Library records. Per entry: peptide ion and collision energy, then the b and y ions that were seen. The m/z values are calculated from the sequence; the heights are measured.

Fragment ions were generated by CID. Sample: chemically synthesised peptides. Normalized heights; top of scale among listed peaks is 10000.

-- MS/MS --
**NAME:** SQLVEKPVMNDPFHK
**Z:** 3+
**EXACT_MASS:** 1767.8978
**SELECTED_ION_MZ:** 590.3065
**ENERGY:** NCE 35
No.          ProductMz    int          ion
---------------------------------------------------
1            216.098      1202         b(2)
2            216.124      1202         y(3)++
3            264.650      105          y(4)++
4            284.172      85           y(2)
5            322.164      33           y(5)++
6            329.182      742          b(3)
7            343.198      21           b(6)++
8            379.185      106          y(6)++
9            428.250      269          b(4)
10           431.240      38           y(3)
11           441.258      68           b(8)++
12           444.705      113          y(7)++
13           494.239      32           y(8)++
14           506.778      103          b(9)++
15           528.293      1034         y(4)
16           542.766      184          y(9)++
17           557.293      256          b(5)
18           606.813      226          y(10)++
19           621.313      168          b(11)++
20           643.320      131          y(5)
21           671.335      1043         y(11)++
22           685.388      93           b(6)
23           720.869      2607         y(12)++
24           743.374      46           b(13)++
25           757.363      301          y(6)
26           777.411      10000        y(13)++
27           782.441      46           b(7)
28           811.903      411          b(14)++
29           841.440      12           y(14)++
30           881.509      127          b(8)
31           888.403      146          y(7)
32           987.472      39           y(8)
33           1012.550     41           b(9)
34           1084.524     330          y(9)
35           1126.593     5            b(10)
36           1212.619     8            y(10)
37           1241.620     56           b(11)
38           1485.741     4            b(13)

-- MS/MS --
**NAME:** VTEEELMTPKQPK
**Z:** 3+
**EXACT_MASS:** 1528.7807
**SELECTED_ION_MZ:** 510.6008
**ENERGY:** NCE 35
No.          ProductMz    int          ion
---------------------------------------------------
1            147.113      2            y(1)
2            201.123      698          b(2)
3            244.166      36           y(2)
4            299.190      25           y(5)++
5            330.166      38           b(3)
6            349.713      388          y(6)++
7            372.224      12           y(3)
8            415.234      99           y(7)++
9            459.209      70           b(4)
10           471.776      276          y(8)++
11           536.297      373          y(9)++
12           588.251      31           b(5)
13           597.372      84           y(5)
14           600.818      1238         y(10)++
15           643.818      22           b(11)++
16           665.340      10000        y(11)++
17           692.345      28           b(12)++
18           698.420      61           y(6)
19           701.335      77           b(6)
20           715.863      4958         y(12)++
21           829.460      13           y(7)
22           832.376      64           b(7)
23           933.423      7            b(8)
24           942.544      8            y(8)
25           1071.587     2            y(9)
26           1200.629     2            y(10)

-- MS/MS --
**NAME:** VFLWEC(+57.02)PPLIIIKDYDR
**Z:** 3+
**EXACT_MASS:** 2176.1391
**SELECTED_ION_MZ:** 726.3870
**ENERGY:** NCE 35
No.          ProductMz    int          ion
---------------------------------------------------
1            227.108      5            y(3)++
2            247.144      952          b(2)
3            284.622      5            y(4)++
4            290.146      14           y(2)
5            348.669      22           y(5)++
6            360.228      845          b(3)
7            405.211      15           y(6)++
8            453.209      130          y(3)
9            461.753      131          y(7)++
10           518.295      492          y(8)++
11           546.307      775          b(4)
12           568.236      130          y(4)
13           574.837      10           y(9)++
14           623.364      150          y(10)++
15           671.890      3938         y(11)++
16           675.350      840          b(5)
17           696.331      139          y(5)
18           751.905      6191         y(12)++
19           805.462      5            b(13)++
20           809.415      116          y(6)
21           816.427      8267         y(13)++
22           835.381      468          b(6)
23           862.976      85           b(14)++
24           909.466      10000        y(14)++
25           922.499      74           y(7)
26           932.433      33           b(7)
27           944.508      8            b(15)++
28           966.008      5425         y(15)++
29           1002.021     53           b(16)++
30           1029.486     4            b(8)
31           1035.583     18           y(8)
32           1039.543     66           y(16)++
33           1142.570     13           b(9)
34           1148.667     7            y(9)
35           1245.720     12           y(10)
36           1255.654     50           b(10)
37           1342.773     42           y(11)
38           1368.738     15           b(11)
39           1481.823     1            b(12)
40           1631.846     4            y(13)

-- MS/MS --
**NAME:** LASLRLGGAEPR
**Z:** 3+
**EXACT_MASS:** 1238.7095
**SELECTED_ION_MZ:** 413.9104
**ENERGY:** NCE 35
No.          ProductMz    int          ion
---------------------------------------------------
1            175.119      42           y(1)
2            185.128      1482         b(2)
3            201.111      60           y(3)++
4            236.629      37           y(4)++
5            265.140      49           y(5)++
6            271.176      71           b(5)++
7            272.160      435          b(3)
8            272.172      435          y(2)
9            293.651      101          y(6)++
10           350.193      51           y(7)++
11           356.229      107          b(7)++
12           385.245      177          b(4)
13           401.214      163          y(3)
14           420.259      17           b(9)++
15           428.243      203          y(8)++
16           472.251      55           y(4)
17           484.780      737          b(10)++
18           484.785      737          y(9)++
19           528.301      10000        y(10)++
20           529.273      5508         y(5)
21           533.306      179          b(11)++
22           541.346      38           b(5)
23           563.820      2202         y(11)++
24           586.294      111          y(6)
25           654.430      40           b(6)
26           699.378      32           y(7)
27           711.451      42           b(7)
28           768.473      18           b(8)
29           839.510      8            b(9)
30           855.480      23           y(8)

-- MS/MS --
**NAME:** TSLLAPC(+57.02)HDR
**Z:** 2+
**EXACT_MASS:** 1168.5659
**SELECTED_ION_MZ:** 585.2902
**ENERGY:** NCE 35
No.          ProductMz    int          ion
---------------------------------------------------
1            175.119      152          y(1)
2            189.087      83           b(2)
3            290.146      177          y(2)
4            302.171      924          b(3)
5            342.648      432          y(5)++
6            378.166      421          y(6)++
7            415.255      645          b(4)
8            427.205      195          y(3)
9            434.708      749          y(7)++
10           486.292      1075         b(5)
11           491.250      1614         y(8)++
12           498.234      58           b(9)++
13           534.766      542          y(9)++
14           587.235      3            y(4)
15           684.288      10000        y(5)
16           743.376      38           b(7)
17           755.325      4846         y(6)
18           868.409      1514         y(7)
19           880.435      213          b(8)
20           981.493      217          y(8)
21           995.461      392          b(9)
22           1068.526     8            y(9)

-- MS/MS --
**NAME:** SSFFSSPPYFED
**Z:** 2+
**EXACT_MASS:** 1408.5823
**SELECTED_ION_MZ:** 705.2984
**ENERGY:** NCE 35
No.          ProductMz    int          ion
---------------------------------------------------
1            263.087      280          y(2)
2            322.140      726          b(3)
3            410.156      942          y(3)
4            469.208      928          b(4)
5            556.240      2081         b(5)
6            573.219      348          y(4)
7            643.272      5156         b(6)
8            670.272      1224         y(5)
9            740.325      353          b(7)
10           767.325      10000        y(6)
11           837.378      322          b(8)
12           854.357      3477         y(7)
13           941.389      1864         y(8)
14           1000.441     1429         b(9)
15           1088.457     514          y(9)
16           1147.510     610          b(10)
17           1235.526     50           y(10)
18           1276.552     238          b(11)

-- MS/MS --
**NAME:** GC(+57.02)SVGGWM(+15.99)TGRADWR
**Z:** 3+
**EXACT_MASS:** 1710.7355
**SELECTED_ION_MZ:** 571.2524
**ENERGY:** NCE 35
No.          ProductMz    int          ion
---------------------------------------------------
1            175.119      55           y(1)
2            181.103      16           y(2)++
3            218.059      791          b(2)
4            274.135      20           y(4)++
5            305.091      319          b(3)
6            352.185      77           y(5)++
7            361.198      1216         y(2)
8            380.696      61           y(6)++
9            404.160      468          b(4)
10           431.220      188          y(7)++
11           461.181      182          b(5)
12           476.225      52           y(3)
13           504.738      731          y(8)++
14           518.203      85           b(6)
15           547.262      143          y(4)
16           583.247      61           b(11)++
17           597.777      611          y(9)++
18           626.288      1477         y(10)++
19           654.799      8794         y(11)++
20           676.280      1143         b(13)++
21           703.363      132          y(5)
22           704.282      3123         b(7)
23           704.333      3123         y(12)++
24           747.849      10000        y(13)++
25           760.385      122          y(6)
26           769.319      146          b(14)++
27           851.317      78           b(8)
28           952.365      65           b(9)
29           1008.468     7            y(8)
30           1009.387     31           b(10)

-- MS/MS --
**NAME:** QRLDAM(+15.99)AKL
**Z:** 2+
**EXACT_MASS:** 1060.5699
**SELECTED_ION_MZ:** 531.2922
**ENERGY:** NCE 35
No.          ProductMz    int          ion
---------------------------------------------------
1            260.197      1204         y(2)
2            285.167      282          b(2)
3            331.234      666          y(3)
4            366.179      661          b(6)++
5            389.212      80           y(7)++
6            398.251      165          b(3)
7            401.697      520          b(7)++
8            465.745      3909         b(8)++
9            467.263      602          y(8)++
10           478.269      428          y(4)
11           513.278      6279         b(4)
12           549.307      3362         y(5)
13           584.315      934          b(5)
14           664.333      315          y(6)
15           731.350      3782         b(6)
16           777.417      364          y(7)
17           802.388      10000        b(7)
18           930.483      242          b(8)
19           933.519      23           y(8)

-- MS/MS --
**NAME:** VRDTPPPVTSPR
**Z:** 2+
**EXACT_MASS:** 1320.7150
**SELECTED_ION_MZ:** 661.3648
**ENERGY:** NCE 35
No.          ProductMz    int          ion
---------------------------------------------------
1            256.177      1696         b(2)
2            272.172      695          y(2)
3            328.690      212          y(6)++
4            333.682      539          b(6)++
5            359.204      424          y(3)
6            371.204      4512         b(3)
7            377.216      695          y(7)++
8            382.208      339          b(7)++
9            425.743      1515         y(8)++
10           431.743      153          b(8)++
11           460.251      684          y(4)
12           472.251      2394         b(4)
13           476.267      96           y(9)++
14           482.267      288          b(9)++
15           525.783      645          b(10)++
16           559.320      303          y(5)
17           569.304      244          b(5)
18           574.309      125          b(11)++
19           611.831      709          y(11)++
20           656.373      748          y(6)
21           666.357      110          b(6)
22           753.425      2388         y(7)
23           763.410      137          b(7)
24           850.478      10000        y(8)
25           862.478      1720         b(8)
26           951.526      7007         y(9)
27           963.526      540          b(9)
28           1050.558     1449         b(10)
29           1066.553     4429         y(10)
30           1147.611     266          b(11)

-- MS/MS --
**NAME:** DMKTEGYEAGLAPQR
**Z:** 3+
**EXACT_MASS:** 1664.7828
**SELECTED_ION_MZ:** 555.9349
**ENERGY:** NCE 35
No.          ProductMz    int          ion
---------------------------------------------------
1            175.119      562          y(1)
2            188.088      24           b(3)++
3            200.619      342          y(3)++
4            236.137      314          y(4)++
5            247.075      265          b(2)
6            292.679      457          y(5)++
7            303.134      380          b(5)++
8            303.178      380          y(2)
9            321.190      362          y(6)++
10           331.644      87           b(6)++
11           356.709      1205         y(7)++
12           375.170      406          b(3)
13           400.230      9980         y(3)
14           413.176      300          b(7)++
15           421.230      562          y(8)++
16           471.267      6641         y(4)
17           477.697      1245         b(8)++
18           502.762      2140         y(9)++
19           531.272      563          y(10)++
20           541.727      2942         b(10)++
21           584.352      3469         y(5)
22           595.794      311          y(11)++
23           598.269      8535         b(11)++
24           605.260      535          b(5)
25           633.787      10000        b(12)++
26           641.373      4353         y(6)
27           646.318      497          y(12)++
28           662.281      775          b(6)
29           682.314      2036         b(13)++
30           710.365      1257         y(13)++
31           712.410      1132         y(7)
32           746.343      2253         b(14)++
33           825.345      689          b(7)
34           841.453      128          y(8)
35           954.387      1001         b(8)
36           1004.516     22           y(9)
37           1025.424     396          b(9)
38           1061.537     23           y(10)
39           1082.446     570          b(10)
40           1190.580     13           y(11)
41           1195.530     119          b(11)
42           1266.567     193          b(12)

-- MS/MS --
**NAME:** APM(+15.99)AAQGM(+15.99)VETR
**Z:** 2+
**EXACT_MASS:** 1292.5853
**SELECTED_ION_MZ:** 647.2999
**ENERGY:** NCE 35
No.          ProductMz    int          ion
---------------------------------------------------
1            175.119      6            y(1)
2            276.167      3262         y(2)
3            316.133      1261         b(3)
4            387.170      2460         b(4)
5            405.209      2081         y(3)
6            454.219      123          y(8)++
7            458.207      3811         b(5)
8            504.278      1975         y(4)
9            563.255      3992         y(10)++
10           586.265      4380         b(6)
11           611.781      8530         y(11)++
12           651.313      119          y(5)
13           708.334      10000        y(6)
14           790.322      715          b(8)
15           836.393      8726         y(7)
16           889.391      1093         b(9)
17           907.430      5132         y(8)
18           978.467      4485         y(9)
19           1018.433     2065         b(10)
20           1119.481     345          b(11)
21           1125.503     1558         y(10)
22           1222.555     21           y(11)

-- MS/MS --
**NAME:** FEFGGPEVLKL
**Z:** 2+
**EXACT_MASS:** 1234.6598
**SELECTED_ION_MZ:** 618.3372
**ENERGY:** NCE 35
No.          ProductMz    int          ion
---------------------------------------------------
1            260.197      2915         y(2)
2            277.118      4863         b(2)
3            301.200      21           y(5)++
4            373.281      1379         y(3)
5            378.237      10           y(7)++
6            406.747      42           y(8)++
7            424.187      1127         b(3)
8            472.349      571          y(4)
9            480.282      1670         y(9)++
10           481.208      609          b(4)
11           538.230      560          b(5)
12           552.790      2262         b(10)++
13           601.392      301          y(5)
14           698.445      1127         y(6)
15           755.466      1243         y(7)
16           764.325      589          b(7)
17           812.488      3269         y(8)
18           863.393      2220         b(8)
19           959.556      10000        y(9)
20           976.477      8257         b(9)
21           1088.599     199          y(10)
22           1104.572     420          b(10)